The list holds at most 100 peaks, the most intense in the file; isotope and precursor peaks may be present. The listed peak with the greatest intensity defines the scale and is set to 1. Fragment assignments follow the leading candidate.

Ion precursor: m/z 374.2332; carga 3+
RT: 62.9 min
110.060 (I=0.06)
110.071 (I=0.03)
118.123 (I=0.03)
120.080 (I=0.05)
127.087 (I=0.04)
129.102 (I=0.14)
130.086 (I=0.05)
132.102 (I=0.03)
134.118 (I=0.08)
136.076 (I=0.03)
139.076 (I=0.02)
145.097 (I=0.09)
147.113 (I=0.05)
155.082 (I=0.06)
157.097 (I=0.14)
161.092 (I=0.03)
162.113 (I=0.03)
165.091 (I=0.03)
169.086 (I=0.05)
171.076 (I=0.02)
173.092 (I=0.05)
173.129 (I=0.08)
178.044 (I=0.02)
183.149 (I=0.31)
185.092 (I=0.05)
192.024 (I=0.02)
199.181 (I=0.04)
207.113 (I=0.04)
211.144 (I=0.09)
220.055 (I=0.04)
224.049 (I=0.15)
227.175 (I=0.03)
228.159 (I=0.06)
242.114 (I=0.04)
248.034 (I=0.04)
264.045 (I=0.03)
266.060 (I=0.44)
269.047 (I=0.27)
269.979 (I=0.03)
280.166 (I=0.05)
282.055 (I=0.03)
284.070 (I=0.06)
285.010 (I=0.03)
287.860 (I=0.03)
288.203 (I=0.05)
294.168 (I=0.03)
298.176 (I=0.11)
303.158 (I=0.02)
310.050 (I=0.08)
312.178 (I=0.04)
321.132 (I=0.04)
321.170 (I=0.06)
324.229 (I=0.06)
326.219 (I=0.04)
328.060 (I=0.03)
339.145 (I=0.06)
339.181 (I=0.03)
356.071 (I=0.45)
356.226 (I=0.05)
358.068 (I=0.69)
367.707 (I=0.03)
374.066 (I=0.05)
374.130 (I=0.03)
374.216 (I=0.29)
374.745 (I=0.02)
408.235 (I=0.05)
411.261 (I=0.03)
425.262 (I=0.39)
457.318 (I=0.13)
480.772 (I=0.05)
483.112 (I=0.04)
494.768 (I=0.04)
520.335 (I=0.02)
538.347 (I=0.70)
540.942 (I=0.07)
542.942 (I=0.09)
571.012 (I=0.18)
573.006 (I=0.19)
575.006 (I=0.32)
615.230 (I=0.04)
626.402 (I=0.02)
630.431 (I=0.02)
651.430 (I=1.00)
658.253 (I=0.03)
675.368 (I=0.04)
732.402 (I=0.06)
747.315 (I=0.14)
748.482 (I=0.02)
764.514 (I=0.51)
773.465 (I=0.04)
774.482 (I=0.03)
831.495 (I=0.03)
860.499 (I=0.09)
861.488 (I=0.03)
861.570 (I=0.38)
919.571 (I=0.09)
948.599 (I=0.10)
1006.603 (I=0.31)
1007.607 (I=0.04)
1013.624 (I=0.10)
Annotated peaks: y1 132.102 | y2 288.203 | y3 425.262 | y4 538.347 | y5 651.430 | y5++ 326.219 | y6 764.514 | y7 861.570 | y7+++ 287.860 | y8 948.599 | b2 173.092 | y3-NH3 408.235 | y4-H2O 520.335 | b2-H2O 155.082 | b3-H2O 242.114 | a2 145.097 | internal SPI-H2O 280.166 | internal SPI 298.176 | internal PII 324.229 | internal SPII 411.261 | H immonium 110.071
First choice: ATSPIIIHRL
P(correct): 0.99
Molecular formula: C51H89N15O13
Explained intensity: 35%
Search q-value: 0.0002
Protein match: Origin recognition complex subunit 3 (ORC3, Q9UBD5)
Location: 253-262
Protein's organism: Homo sapiens
Neutral mass: 1119.678 Da
Order taken from the database: A1-T2

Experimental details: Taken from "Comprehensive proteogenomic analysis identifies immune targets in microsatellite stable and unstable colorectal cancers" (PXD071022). Taxon: Homo sapiens. Experimental condition: material: primary tumor tissue (colon); clinical group: gastrointestinal stromal tumor; extract: HLA class I peptides (W6/32 immunoprecipitation). No protease was used to prepare these peptides. Spectrometer: Orbitrap Ascend.